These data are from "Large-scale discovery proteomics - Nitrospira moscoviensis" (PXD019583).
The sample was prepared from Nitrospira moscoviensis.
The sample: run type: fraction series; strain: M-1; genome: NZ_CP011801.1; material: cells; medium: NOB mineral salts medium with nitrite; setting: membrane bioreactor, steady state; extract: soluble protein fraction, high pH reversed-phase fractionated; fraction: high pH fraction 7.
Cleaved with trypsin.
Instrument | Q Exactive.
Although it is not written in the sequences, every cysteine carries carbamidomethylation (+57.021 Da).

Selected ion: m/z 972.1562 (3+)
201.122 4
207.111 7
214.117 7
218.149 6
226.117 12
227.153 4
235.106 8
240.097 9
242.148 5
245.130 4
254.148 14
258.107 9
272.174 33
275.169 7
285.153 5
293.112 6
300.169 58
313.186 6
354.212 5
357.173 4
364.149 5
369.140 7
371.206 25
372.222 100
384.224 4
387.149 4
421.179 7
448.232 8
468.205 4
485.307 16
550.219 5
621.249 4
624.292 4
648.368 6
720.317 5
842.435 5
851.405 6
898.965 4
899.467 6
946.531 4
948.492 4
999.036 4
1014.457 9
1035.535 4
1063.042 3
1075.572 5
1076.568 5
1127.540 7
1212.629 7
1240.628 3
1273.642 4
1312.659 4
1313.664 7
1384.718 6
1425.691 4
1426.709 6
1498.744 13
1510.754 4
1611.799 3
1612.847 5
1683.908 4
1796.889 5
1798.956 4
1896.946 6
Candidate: LWAYEQEVVNAINATHENALYLPGAK (0.99)
Calculated monoisotopic mass: 2913.4661 Da
Error: -6.6 ppm
Bonds covered: 14 of 25
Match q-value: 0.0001
From protein: Glycerol-3-phosphate dehydrogenase [NAD(P)+] (gpsA, A0A0K2G7I1)
Order not fixed by the main ion series: L1-W2, Y4-V8, N10-I12, A14-T15, N18-L20, A25-K26
Interpreted peaks: 218.149: y2, 275.169: y3, 372.222: y4, 485.307: y5, 648.368: y6, 946.531: y9, 1075.572: y10, 1212.629: y11, 1384.718: y13, 1498.744: y14, 898.965: y17^2+, 948.492: y18^2+, 300.169: b2, 371.206: b3, 201.122: y2-17, 354.212: y4-18, 272.174: a2, 207.111: int. AY-28, 214.117: int. VN, 226.117: int. PGA, 235.106: int. AY, 240.097: int. EQ-18, 258.107: int. EQ, 285.153: int. VNA, 293.112: int. YE, 313.186: int. VVN, 357.173: int. QEV, 364.149: int. AYE, 369.140: int. EQE-18, 384.224: int. VVNA, 387.149: int. EQE, 899.467: y17^2+ iso1, 1076.568: y10 iso1